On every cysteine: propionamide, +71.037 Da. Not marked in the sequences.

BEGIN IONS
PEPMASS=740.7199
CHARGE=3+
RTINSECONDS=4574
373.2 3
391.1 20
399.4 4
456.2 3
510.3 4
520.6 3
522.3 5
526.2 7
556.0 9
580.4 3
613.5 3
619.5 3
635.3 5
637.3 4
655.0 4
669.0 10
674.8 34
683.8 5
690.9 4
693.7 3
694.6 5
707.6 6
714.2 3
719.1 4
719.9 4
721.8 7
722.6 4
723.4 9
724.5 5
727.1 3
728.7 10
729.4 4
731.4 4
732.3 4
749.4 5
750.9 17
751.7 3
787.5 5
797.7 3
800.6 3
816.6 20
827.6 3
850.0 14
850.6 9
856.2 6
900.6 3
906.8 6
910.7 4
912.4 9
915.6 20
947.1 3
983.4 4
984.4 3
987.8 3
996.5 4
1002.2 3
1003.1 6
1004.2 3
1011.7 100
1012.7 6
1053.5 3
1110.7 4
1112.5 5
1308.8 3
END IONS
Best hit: VVPLTPTSSILEAYNLMDEK
Reliability: 99%
Close rivals: none
Formula: C99H162N22O33S | Calculated mass: 2219.1395 Da | Bond coverage: 10 of 19 | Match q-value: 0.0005 | Taxon: Clostridioides difficile | Observed mass: 2219.138 Da | Order not fixed by the main ion series: P3-T5, P6-I10, D18-K20
Fragment assignments: 391.1 is y3, 522.3 is y4, 635.3 is y5, 749.4 is y6, 912.4 is y7, 983.4 is y8, 1112.5 is y9, 613.5 is y10²⁺, 1011.7 is y18²⁺, 510.3 is b5, 619.5 is b12²⁺, 1308.8 is b13, 655.0 is b13²⁺, 850.0 is b16²⁺, 915.6 is b17²⁺, 373.2 is y3-H2O, 731.4 is y6-H2O, 732.3 is y6-NH3, 984.4 is y8 13C

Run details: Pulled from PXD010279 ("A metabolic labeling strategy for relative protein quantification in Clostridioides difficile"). Material from Clostridioides difficile 630 was analysed. The sample: strain: 630Δerm; material: cells; extract: cytosolic protein fraction; medium: brain heart infusion (BHI) complex medium; time: late exponential phase; internal standard: 15N-labelled cells grown on 15N-CDCM. Proteins were subjected to digestion with trypsin. Instrument = LTQ Orbitrap Velos; fragmentation = CID. The fragment scans are low resolution (about ±0.5 m/z).